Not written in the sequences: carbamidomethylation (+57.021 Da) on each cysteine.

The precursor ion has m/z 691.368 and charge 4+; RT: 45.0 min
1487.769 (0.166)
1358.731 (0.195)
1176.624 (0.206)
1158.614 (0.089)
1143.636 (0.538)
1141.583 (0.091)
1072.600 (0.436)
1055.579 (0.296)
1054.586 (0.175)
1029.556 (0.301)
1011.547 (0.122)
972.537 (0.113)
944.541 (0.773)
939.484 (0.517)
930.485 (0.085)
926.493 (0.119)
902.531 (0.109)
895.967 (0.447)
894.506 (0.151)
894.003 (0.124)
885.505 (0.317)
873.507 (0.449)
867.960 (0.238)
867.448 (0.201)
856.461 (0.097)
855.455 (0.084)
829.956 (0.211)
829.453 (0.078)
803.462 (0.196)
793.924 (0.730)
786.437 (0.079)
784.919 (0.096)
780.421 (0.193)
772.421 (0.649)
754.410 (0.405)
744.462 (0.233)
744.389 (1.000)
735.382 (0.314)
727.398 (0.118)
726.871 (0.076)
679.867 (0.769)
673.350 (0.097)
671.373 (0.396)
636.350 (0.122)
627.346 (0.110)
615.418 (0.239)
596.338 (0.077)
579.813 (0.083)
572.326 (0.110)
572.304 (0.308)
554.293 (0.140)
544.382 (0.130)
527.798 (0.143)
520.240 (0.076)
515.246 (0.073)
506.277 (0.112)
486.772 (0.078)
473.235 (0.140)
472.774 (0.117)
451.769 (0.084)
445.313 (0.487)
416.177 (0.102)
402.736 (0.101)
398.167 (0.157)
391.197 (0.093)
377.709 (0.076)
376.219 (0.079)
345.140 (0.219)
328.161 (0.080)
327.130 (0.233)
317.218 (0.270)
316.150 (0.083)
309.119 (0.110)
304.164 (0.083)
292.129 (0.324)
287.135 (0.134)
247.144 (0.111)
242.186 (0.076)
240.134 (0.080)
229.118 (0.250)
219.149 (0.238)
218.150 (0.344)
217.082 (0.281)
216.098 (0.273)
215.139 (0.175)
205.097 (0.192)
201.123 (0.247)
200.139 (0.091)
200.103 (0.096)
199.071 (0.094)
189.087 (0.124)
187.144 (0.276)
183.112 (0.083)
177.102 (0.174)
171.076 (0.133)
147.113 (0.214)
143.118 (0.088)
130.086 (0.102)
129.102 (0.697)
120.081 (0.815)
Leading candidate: TDQKVVTLSGFVESQAQAEEAVKVAK - high, 99%
Mods: none; Molecular formula: C120H200N32O42; Theoretical neutral mass: 2761.4498 Da; Share of listed intensity explained: 84%; Protein match: Osmotically-inducible protein Y (osmY, P0AFH8); Position in protein: 82-107; Taxon: Escherichia coli; Precursor neutral mass: 2761.443 Da; Order not shown by the fragments: T1-D2
Labelled peaks:
mz,ion
120.081,immonium F
129.102,y1-H2O
130.086,y1-NH3
147.113,y1
177.102,internal GF-CO
187.144,internal TL-CO
189.087,a2
199.071,b2-H2O
200.103,internal QA
200.139,y2-H2O
201.123,y2-NH3
205.097,internal GF
215.139,internal TL
216.098,internal SQ
217.082,b2
218.150,y2
219.149,internal FV-CO
229.118,internal VE
247.144,internal FV
287.135,internal SQA
292.129,internal SGF
304.164,internal GFV
316.150,internal VES
317.218,y3
327.130,b3-H2O
328.161,internal QAQ
345.140,b3
377.709,b7-H2O++
391.197,internal SGFV
416.177,internal ESQA
445.313,y4
472.774,y9++
473.235,b4
486.772,b9++
506.277,b10-H2O++
527.798,y10-H2O++
544.382,y5
554.293,b5-H2O
572.304,b5
572.326,y11++
579.813,b11-H2O++
615.418,y6
627.346,y12-H2O++
636.350,y12++
671.373,b6
679.867,y13++
735.382,y14-H2O++
744.389,y14++
744.462,y7
754.410,b7-H2O
772.421,b7
784.919,y15-H2O++
793.924,y15++
873.507,y8
885.505,b8
895.967,y17++
930.485,y18-H2O++
939.484,y18++
944.541,y9
972.537,b9
1011.547,b10-H2O
1029.556,b10
1054.586,y10-H2O
1055.579,y10-NH3
1072.600,y10
1143.636,y11
1158.614,b11-H2O
1176.624,b11
1358.731,y13
1487.769,y14

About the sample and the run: Sample origin: Escherichia coli. Recorded for this sample: material: Fanconi anaemia monoubiquitin ligase complex; extract: SCX fractionation; fraction: SCX 25 to 28. Enzyme used for proteolysis: trypsin. Data acquired on Q Exactive.